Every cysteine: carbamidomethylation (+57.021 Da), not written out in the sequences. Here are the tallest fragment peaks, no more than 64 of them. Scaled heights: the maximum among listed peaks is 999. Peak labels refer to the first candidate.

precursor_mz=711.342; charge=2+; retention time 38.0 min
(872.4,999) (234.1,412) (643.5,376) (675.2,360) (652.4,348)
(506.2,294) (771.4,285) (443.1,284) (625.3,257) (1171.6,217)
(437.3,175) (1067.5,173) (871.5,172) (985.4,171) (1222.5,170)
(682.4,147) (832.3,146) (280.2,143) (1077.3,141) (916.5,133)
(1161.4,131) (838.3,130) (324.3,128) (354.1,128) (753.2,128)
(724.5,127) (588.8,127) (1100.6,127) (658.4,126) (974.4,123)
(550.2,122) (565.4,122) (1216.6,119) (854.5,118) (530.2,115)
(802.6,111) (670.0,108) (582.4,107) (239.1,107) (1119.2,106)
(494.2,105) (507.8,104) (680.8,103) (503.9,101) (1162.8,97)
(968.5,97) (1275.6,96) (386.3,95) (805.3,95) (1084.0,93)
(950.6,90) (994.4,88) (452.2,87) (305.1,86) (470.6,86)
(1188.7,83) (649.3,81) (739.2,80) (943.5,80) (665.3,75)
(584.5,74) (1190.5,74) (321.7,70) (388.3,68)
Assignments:
234.1 y2+
305.1 y3+
386.3 y7++
437.3 b4+
506.2 y5+
550.2 b5+
625.3 y6-H2O+
643.5 y6+
771.4 y7+
872.4 y8+
916.5 b8+
968.5 y9-NH3+
985.4 y9+ or b9-H2O+
1100.6 y10+
1171.6 b11-NH3+
1188.7 b11+
1275.6 b12+
Sequences that fit:
1. SAYDLTQHSNASK | high
PTMs: none | Monoisotopic mass: 1420.6583 Da | Share of listed intensity explained: 41% | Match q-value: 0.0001 | Precursor neutral mass: 1420.669 Da | Order taken from the database: S1-Y3, S9-N10

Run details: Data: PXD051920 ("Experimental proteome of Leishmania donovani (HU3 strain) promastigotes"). Sample organism: Leishmania donovani. Experimental condition: strain: HU3; material: promastigote cells; time: mid-logarithmic growth phase; medium: RPMI with 10% fetal bovine serum and hemin. Peptides were generated by digestion with trypsin. Instrument for these spectra: LTQ Orbitrap Velos. MS2 resolution: low (0.5 m/z tolerance).